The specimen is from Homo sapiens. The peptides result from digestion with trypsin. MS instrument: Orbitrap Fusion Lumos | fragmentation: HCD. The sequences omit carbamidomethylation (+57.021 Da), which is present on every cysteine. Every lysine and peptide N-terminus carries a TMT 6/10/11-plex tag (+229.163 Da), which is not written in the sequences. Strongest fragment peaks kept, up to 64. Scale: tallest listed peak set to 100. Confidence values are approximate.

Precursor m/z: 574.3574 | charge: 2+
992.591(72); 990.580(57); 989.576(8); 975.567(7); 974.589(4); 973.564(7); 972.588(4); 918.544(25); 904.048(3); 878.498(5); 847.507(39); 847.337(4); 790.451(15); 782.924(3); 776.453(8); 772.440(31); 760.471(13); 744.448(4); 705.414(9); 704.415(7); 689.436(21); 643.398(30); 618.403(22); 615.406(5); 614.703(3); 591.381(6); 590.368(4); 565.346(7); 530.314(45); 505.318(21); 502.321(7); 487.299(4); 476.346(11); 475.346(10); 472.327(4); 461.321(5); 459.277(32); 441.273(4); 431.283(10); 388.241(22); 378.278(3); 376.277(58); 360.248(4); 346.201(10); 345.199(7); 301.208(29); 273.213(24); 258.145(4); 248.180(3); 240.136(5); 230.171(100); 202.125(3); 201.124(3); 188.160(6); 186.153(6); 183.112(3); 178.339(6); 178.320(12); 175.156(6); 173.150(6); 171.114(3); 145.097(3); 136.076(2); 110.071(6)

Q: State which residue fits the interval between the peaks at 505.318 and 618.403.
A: The residue mass of leucine or isoleucine (L/I) is 113.084, which matches the gap of 113.085.

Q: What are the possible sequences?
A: ASAALEK (99%)

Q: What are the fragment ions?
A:
ion	m/z
tag ion	230.171
a(1)	273.213
b(1)	301.208
a(2)	360.248
y(1)	376.277
b(2)	388.241
a(3)	431.283
b(3)	459.277
a(4)	502.321
y(2)	505.318
b(4)	530.314
parent-H2O++	565.346
a(5)	615.406
y(3)	618.403
b(5)	643.398
y(4)	689.436
a(6)	744.448
y(5)	760.471
b(6)	772.440
y(6)	847.507

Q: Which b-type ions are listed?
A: b1, b2, b3, b4, b5 and b6.

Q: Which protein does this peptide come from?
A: RAB7A-interacting MON1-CCZ1 complex subunit 1 (RIMOC1, A6NDU8), residues 40 to 46.

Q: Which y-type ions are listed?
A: y1, y2, y3, y4, y5 and y6.

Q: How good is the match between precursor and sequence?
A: Calculated m/z 574.3580 implies an error of -1.0 ppm.